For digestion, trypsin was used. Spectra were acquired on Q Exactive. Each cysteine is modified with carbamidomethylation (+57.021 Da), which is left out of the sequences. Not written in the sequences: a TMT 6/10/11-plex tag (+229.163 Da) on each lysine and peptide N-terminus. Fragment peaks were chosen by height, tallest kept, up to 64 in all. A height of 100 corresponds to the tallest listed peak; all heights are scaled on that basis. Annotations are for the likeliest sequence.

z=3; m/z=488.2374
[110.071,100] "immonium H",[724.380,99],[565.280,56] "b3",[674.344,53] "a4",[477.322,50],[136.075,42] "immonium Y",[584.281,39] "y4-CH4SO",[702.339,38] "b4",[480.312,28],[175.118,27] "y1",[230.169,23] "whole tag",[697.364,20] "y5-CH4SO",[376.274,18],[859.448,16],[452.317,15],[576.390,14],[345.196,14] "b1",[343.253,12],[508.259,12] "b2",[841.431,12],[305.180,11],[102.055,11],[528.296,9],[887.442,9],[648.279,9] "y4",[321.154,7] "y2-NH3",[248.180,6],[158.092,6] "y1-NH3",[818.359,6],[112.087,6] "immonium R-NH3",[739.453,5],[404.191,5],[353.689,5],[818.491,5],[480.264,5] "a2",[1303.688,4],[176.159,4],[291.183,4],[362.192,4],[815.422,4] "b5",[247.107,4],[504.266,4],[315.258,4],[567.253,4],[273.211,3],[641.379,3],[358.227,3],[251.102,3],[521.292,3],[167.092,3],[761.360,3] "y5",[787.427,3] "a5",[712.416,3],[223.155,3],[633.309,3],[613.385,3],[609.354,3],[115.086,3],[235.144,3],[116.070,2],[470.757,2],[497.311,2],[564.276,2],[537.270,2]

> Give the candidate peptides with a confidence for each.
1. DYGHIYM(ox)YR [near certain]

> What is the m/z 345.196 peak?
The m/z 345.196 peak is b1, meaning the first residue (D), charge 1+.

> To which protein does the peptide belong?
Urocanate hydratase (NEMVEDRAFT_v1g239590, A7RNH9), residues 70 to 78.

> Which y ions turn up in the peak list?
y1, y4 and y5.